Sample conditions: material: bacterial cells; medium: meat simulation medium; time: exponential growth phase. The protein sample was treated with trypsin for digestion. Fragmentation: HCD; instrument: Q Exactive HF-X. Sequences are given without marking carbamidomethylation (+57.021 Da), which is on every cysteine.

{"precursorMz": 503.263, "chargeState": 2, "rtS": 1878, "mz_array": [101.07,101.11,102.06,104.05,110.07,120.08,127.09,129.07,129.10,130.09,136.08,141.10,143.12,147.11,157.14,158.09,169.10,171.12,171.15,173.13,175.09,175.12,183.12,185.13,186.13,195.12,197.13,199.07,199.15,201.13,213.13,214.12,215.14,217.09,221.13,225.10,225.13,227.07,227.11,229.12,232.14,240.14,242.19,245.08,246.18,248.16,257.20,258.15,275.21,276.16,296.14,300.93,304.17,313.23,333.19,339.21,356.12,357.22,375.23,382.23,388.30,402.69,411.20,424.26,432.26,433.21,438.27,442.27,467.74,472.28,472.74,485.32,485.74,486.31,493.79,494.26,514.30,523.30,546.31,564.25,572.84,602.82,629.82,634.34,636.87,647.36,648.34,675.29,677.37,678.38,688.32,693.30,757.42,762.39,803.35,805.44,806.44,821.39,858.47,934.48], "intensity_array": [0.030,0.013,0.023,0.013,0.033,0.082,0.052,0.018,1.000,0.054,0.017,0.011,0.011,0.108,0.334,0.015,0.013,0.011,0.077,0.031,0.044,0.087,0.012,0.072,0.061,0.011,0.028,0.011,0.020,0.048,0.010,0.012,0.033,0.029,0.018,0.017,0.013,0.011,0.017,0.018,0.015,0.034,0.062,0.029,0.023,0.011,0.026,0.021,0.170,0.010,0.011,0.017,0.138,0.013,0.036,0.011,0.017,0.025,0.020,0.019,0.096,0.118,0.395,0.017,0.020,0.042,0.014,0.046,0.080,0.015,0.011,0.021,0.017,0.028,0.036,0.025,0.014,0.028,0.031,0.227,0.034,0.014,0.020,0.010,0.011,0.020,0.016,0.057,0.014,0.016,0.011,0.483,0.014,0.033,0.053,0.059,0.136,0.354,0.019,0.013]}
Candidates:
  ALKEMEER, near certain, 99%
Modifications: none | Monoisotopic mass: 1004.4961 Da | Matched intensity: 46% | Backbone bonds with an ion: 7 of 7 | Measured neutral mass: 1004.511 Da | Residues whose order the peaks leave open: none
Annotation: 175.12 y1 +R; 304.17 y2 +E; 433.21 y3 +E; 564.25 y4 +M; 693.30 y5 +E; 821.39 y6 +K; 411.20 y6++; 934.48 y7 +L; 467.74 y7++; 185.13 b2 +AL; 313.23 b3 +K; 442.27 b4 +E; 158.09 y1-NH3; 675.29 y5-H2O; 402.69 y6-NH3++; 424.26 b4-H2O; 213.13 b4-NH3++; 157.14 a2; 494.26 precursor-H2O++; 240.14 int. KE-H2O; 242.19 int. LK; 258.15 int. KE; 101.11 imm K; 102.06 imm E; 104.05 imm M